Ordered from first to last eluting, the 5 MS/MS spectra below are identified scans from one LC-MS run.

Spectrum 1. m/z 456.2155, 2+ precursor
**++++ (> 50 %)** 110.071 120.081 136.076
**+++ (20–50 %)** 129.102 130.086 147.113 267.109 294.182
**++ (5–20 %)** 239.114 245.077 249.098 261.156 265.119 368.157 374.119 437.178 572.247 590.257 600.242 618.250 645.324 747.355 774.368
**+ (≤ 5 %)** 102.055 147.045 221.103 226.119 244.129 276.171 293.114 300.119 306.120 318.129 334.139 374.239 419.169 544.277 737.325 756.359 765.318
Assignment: HETSYFK
Confidence: 98%
Monoisotopic mass: 910.4185 Da
Explained intensity: 87%
Annotated peaks:
147.113,y1
294.182,y2
544.277,y4
645.324,y5
774.368,y6
267.109,b2
368.157,b3
618.250,b5
765.318,b6
129.102,y1-18
130.086,y1-17
276.171,y2-18
756.359,y6-18
249.098,b2-18
437.178,b4-18
600.242,b5-18
239.114,a2
590.257,a5
737.325,a6
300.119,internal-ETS-18
318.129,internal-ETS
102.055,E immonium
110.071,H immonium
120.081,F immonium
136.076,Y immonium

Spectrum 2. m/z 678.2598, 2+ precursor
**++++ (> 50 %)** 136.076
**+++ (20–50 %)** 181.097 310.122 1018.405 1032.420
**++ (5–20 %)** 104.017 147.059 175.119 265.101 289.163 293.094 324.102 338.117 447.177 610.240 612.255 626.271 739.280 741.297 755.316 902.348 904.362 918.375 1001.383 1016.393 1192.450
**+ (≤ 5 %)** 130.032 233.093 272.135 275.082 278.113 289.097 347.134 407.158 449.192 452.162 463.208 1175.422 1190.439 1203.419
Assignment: YC[+71.0371]NYEYC[+57.0215]NR
Confidence: 90%
Monoisotopic mass: 1354.5071 Da
Explained intensity: 59%
Annotated peaks:
175.119,y1
289.163,y2
449.192,y3
612.255,y4
741.297,y5
904.362,y6
1018.405,y7
1192.450,y8
338.117,b2
452.162,b3
272.135,y2-17
1001.383,y7-17
1175.422,y8-17
310.122,a2
275.082,internal-C[+57.0215]N
278.113,internal-NY
289.097,internal-C[+71.0371]N
324.102,internal-YC[+57.0215]
407.158,internal-NYE
136.076,Y immonium

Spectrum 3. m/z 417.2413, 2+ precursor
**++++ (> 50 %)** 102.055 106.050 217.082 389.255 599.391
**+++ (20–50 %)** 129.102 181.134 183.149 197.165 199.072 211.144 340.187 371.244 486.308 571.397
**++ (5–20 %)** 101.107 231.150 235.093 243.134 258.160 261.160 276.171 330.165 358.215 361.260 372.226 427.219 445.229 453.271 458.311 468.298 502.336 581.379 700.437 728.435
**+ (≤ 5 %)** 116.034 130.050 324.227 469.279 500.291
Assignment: KFLPLES
Confidence: 98%
Monoisotopic mass: 832.4695 Da
Explained intensity: 85%
Annotated peaks:
106.050,y1
235.093,y2
445.229,y4
276.171,b2
389.255,b3
486.308,b4
599.391,b5
728.435,b6
217.082,y2-18
330.165,y3-18
427.219,y4-18
258.160,b2-18
371.244,b3-18
372.226,b3-17
468.298,b4-18
469.279,b4-17
581.379,b5-18
101.107,a1
361.260,a3
458.311,a4
571.397,a5
700.437,a6
183.149,internal-LP-28
211.144,internal-LP
243.134,internal-LE
261.160,internal-FL
324.227,internal-LPL
340.187,internal-PLE
358.215,internal-FLP
453.271,internal-LPLE
102.055,E immonium

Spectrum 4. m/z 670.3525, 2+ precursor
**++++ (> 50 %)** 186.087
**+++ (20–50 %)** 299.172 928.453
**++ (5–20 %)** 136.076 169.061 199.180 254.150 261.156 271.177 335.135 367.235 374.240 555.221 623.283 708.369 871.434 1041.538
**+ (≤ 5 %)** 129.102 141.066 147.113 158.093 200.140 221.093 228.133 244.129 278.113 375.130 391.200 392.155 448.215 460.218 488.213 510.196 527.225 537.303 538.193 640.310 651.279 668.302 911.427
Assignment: ANIIGYGNYINK
Confidence: 99%
Monoisotopic mass: 1338.6932 Da
Explained intensity: 81%
Annotated peaks:
147.113,y1
261.156,y2
374.240,y3
537.303,y4
708.369,y6
871.434,y7
928.453,y8
1041.538,y9
186.087,b2
299.172,b3
129.102,y1-18
244.129,y2-17
911.427,y8-17
169.061,b2-17
158.093,a2
271.177,a3
200.140,internal-NI-28
221.093,internal-GY
228.133,internal-NI
278.113,internal-NY
335.135,internal-YGN
391.200,internal-NYI
392.155,internal-GYGN
136.076,Y immonium

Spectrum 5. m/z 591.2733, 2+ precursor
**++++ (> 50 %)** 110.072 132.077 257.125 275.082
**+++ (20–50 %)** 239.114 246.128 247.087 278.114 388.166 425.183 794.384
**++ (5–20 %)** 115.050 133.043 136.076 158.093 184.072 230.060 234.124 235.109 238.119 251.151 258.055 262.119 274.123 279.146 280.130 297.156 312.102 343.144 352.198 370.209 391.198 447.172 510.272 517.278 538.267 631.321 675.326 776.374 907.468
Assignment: NC[+57.0215]LYNFIHT
Confidence: 99%
Monoisotopic mass: 1180.5335 Da
Explained intensity: 74%
Annotated peaks:
257.125,y2
370.209,y3
517.278,y4
631.321,y5
794.384,y6
907.468,y7
275.082,b2
388.166,b3
239.114,y2-18
352.198,y3-18
776.374,y6-18
258.055,b2-17
247.087,a2
234.124,internal-NF-28
246.128,internal-C[+57.0215]L-28
251.151,internal-IH
262.119,internal-NF
274.123,internal-C[+57.0215]L
278.114,internal-YN
391.198,internal-LYN
425.183,internal-YNF
538.267,internal-LYNF
110.072,H immonium
133.043,C(cam) immonium
136.076,Y immonium

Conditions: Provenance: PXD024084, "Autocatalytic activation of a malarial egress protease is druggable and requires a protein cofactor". Biological source: Plasmodium falciparum 3D7. Experimental condition: material: schizonts (in human erythrocytes); extract: anti-HA immunoprecipitate, SDS-PAGE gel band; fraction: gel band H. The peptides come from proteins digested with trypsin. MS2 spectra: HCD, acquired on Orbitrap Fusion Lumos.